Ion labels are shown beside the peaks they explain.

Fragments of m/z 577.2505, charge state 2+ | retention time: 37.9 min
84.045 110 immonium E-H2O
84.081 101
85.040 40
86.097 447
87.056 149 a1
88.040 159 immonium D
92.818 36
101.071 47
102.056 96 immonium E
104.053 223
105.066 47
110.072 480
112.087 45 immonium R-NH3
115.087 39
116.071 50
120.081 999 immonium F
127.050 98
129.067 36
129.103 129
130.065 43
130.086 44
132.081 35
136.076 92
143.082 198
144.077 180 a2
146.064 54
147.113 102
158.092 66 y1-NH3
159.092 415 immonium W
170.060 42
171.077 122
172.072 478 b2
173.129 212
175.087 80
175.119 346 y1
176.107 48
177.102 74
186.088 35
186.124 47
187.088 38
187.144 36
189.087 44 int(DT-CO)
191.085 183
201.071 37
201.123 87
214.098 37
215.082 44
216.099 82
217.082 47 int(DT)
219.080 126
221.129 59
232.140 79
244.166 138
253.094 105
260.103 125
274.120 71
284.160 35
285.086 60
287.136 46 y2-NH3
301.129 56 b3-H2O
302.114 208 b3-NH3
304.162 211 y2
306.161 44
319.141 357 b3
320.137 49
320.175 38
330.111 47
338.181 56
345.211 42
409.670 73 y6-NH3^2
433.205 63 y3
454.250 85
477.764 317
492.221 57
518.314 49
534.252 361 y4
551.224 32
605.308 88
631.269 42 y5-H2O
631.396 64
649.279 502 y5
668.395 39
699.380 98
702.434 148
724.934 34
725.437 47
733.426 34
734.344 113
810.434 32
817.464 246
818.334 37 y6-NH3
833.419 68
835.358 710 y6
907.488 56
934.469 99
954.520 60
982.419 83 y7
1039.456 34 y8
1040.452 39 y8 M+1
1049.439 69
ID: NGFWDTEER
Estimated confidence: 0.99
Modified residues: none | Mass error: +2.5 ppm | Bond coverage: 8 of 8 | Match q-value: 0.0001 | Precursor neutral mass: 1152.486 Da | Residues the ladder does not order: none

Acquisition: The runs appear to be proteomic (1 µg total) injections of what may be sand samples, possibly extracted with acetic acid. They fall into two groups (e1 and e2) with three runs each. The peptides result from digestion with trypsin. Ion dissociation was performed by HCD.